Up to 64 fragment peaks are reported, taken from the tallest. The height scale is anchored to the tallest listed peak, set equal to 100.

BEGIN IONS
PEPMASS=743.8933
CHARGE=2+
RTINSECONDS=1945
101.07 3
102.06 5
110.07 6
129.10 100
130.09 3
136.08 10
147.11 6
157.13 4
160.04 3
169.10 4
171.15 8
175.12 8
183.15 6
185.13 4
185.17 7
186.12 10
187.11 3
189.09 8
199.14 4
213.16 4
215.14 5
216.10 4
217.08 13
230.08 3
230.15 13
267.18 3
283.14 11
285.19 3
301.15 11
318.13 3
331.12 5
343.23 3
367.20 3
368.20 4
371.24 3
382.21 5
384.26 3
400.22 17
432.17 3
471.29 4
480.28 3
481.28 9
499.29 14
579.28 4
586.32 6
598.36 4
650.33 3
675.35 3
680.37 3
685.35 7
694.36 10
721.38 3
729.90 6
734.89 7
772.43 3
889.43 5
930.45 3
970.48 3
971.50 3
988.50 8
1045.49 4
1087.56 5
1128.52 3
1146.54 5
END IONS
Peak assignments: 185.13 y1 | 988.50 y8 | 1087.56 y9 | 301.15 b3 | 400.22 b4 | 499.29 b5 | 283.14 b3-H2O | 382.21 b4-H2O | 481.28 b5-H2O | 101.07 a1 | 471.29 a5 | 734.89 precursor-H2O²⁺ | 136.08 imm(Y)
Call: QATVVLNC(+57.02)VGPYR(+10.01) 0.40
Precursor neutral mass: 1485.772 Da

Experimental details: Sample conditions: organism: Homo sapiens; hepatitis C virus; strain: Huh7.5; material: cell lysate streptavidin pull-down; extract: biotinylated proteins, streptavidin enrichment, in-gel trypsin digest. Proteins were cut into peptides with trypsin. Peptides were fragmented with HCD and the spectra were recorded on Q Exactive.